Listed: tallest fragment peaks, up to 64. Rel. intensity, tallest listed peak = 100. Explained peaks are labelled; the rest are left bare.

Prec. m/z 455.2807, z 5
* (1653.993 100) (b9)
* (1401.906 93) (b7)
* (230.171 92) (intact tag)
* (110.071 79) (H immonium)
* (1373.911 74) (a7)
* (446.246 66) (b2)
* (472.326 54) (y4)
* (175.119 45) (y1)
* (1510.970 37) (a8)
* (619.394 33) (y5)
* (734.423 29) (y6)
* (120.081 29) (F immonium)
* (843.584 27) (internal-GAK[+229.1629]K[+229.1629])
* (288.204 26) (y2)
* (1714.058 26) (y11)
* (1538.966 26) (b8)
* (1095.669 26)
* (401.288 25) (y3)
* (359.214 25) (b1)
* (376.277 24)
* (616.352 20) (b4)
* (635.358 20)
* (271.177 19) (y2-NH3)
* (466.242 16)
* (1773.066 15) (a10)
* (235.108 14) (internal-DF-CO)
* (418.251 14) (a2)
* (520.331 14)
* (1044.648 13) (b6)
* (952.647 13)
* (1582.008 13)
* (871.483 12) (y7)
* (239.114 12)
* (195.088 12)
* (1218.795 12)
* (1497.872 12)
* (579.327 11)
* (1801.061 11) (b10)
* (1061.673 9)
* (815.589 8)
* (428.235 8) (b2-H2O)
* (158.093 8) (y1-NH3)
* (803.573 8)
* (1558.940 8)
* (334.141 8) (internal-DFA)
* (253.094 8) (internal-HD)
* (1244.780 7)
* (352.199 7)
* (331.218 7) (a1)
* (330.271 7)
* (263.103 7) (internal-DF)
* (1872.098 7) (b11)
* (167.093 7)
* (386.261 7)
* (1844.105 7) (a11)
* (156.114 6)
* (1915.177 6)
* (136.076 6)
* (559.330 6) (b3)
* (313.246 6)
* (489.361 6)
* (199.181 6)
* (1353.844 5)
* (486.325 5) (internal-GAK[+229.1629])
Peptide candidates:
- [+229.1629]-ESLGAK[+229.1629]K[+229.1629]HDFAIIR	high, 99%
Modifications: a TMT 6/10/11-plex tag on the N-terminus, a TMT 6/10/11-plex tag on K6 and a TMT 6/10/11-plex tag on K7; Elemental formula: C95[13C]12H177N24[15N]3O26; Calculated monoisotopic mass: 2271.3672 Da; Error: -0.0 ppm; Matched intensity: 79%; Protein: 2-oxoadipate dehydrogenase complex component E1 (DHTKD1, Q96HY7); Taxon: Homo sapiens

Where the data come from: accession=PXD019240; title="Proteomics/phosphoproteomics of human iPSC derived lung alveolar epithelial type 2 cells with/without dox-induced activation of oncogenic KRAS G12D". Taxonomy: Homo sapiens. The sample: strain: iPSC line with NKX2-1 GFP and SFTPC tdTomato reporters; material: iPSC-derived alveolar epithelial type 2 cells; genotype: doxycycline-inducible KRAS G12D in AAVS1; extract: whole proteome; tmt mix: doxycycline vs vehicle. Protein digestion was performed with trypsin. Which instrument? Q Exactive HF-X. Fragment m/z values are singly charged equivalents where a charge could be assigned, and as recorded otherwise.